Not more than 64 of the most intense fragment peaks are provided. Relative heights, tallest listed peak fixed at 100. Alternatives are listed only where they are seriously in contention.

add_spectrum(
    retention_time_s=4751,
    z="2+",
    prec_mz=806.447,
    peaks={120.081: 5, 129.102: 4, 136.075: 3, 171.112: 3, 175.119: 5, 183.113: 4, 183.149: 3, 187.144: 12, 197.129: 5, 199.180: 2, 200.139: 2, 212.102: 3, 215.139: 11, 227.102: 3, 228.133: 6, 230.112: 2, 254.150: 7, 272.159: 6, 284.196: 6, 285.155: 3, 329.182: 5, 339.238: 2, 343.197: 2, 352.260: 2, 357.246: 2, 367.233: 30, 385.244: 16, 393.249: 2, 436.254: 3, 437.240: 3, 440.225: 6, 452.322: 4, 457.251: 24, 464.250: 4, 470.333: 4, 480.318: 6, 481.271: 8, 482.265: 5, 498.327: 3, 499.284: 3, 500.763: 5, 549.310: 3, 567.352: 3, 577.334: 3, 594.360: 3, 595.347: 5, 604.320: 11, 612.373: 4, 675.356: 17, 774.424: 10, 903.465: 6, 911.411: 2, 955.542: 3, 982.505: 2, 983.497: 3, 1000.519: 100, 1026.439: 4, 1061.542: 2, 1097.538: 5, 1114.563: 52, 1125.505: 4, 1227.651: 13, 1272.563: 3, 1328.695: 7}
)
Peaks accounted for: 175.12 y1+ +R; 457.25 y4+ +PGQ; 604.32 y5+ +F; 675.36 y6+ +A; 774.42 y7+ +V; 903.47 y8+ +E; 1000.52 y9+ +P; 500.76 y9++; 1114.56 y10+ +N; 1227.65 y11+ +I; 1328.70 y12+ +T; 171.11 b2+ +LG; 284.20 b3+ +I; 385.24 b4+ +T; 498.33 b5+ +I; 612.37 b6+ +N; 440.23 y4-NH3+; 982.51 y9-H2O+; 983.50 y9-NH3+; 1097.54 y10-NH3+; 367.23 b4-H2O+; 480.32 b5-H2O+; 594.36 b6-H2O+; 595.35 b6-NH3+; 357.25 a4+; 470.33 a5+; 187.14 internal-IT-CO; 197.13 internal-IT-H2O; 200.14 internal-IN-CO; 212.10 internal-NP; 215.14 internal-IT; 227.10 internal-PE; 228.13 internal-IN; 254.15 internal-GIT-H2O; 272.16 internal-GIT; 329.18 internal-TIN; 120.08 Imm-F
Sequence: LGITINPEVAFPGQR
Assignment confidence: near certain
Mods: none
Molecular formula: C73H118N20O21
Cleavages seen: 11 of 14
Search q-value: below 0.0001
Protein: UNC-45/Cro1/She4 central domain-containing protein (A0A7M7G5Z9)
Protein positions: 696-710
Organism: Nasonia vitripennis
Neutral mass: 1610.879 Da
Stretches of unproven order: L1-G2, P12-Q14

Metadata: Sampled organism(s): Nasonia vitripennis. Tissues crushed in liquid nitrogen, lysed in PBS with 0.1% SDS and protease inhibitors; 15 µg short-run SDS-PAGE, single band in-gel reduced, alkylated, trypsin-digested; label-free nanoLC-MS/MS on Q Exactive HF. Digestion: trypsin. MS instrument: Q Exactive HF.